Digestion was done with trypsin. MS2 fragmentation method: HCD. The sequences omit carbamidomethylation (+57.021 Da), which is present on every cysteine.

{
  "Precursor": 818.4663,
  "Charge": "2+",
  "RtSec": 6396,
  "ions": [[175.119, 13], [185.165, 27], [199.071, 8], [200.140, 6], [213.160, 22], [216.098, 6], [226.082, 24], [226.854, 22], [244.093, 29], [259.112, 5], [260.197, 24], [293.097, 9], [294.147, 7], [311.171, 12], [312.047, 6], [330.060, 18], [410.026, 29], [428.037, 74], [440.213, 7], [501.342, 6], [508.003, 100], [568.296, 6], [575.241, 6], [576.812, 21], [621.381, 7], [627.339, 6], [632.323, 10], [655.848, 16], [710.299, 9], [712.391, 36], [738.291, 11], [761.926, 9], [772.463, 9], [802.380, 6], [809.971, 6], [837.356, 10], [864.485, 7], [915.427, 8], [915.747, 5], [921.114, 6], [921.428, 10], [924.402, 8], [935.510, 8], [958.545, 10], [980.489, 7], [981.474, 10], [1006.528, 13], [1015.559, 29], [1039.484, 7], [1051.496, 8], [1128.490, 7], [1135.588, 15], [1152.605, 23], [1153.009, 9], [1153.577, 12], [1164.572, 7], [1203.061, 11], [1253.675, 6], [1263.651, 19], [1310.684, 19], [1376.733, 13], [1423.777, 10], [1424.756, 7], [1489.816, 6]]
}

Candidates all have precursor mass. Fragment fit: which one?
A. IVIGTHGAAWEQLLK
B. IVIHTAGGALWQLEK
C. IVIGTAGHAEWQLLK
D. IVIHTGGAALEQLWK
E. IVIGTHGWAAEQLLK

Answer: E
Matched fragment ions of the b and y series: 22 for A, 7 for B, 18 for C, 10 for D and 24 for E.

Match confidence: 99%
Matched peaks: a2 (185.17); b2 (213.16); y2 (260.20); y4 (501.34); b11^2+ (568.30); y10^2+ (576.81); b6 (621.38); y11^2+ (627.34); b12^2+ (632.32); y12^2+ (655.85); y13^2+ (712.39); y14^2+ (761.93); y7 (772.46); b8 (864.49); b9 (935.51); y8 (958.55); y9 (1015.56); b11 (1135.59); y10 (1152.61); y11 (1253.68); b12 (1263.65); y12 (1310.68); b13 (1376.73); y13 (1423.78); b14 (1489.82)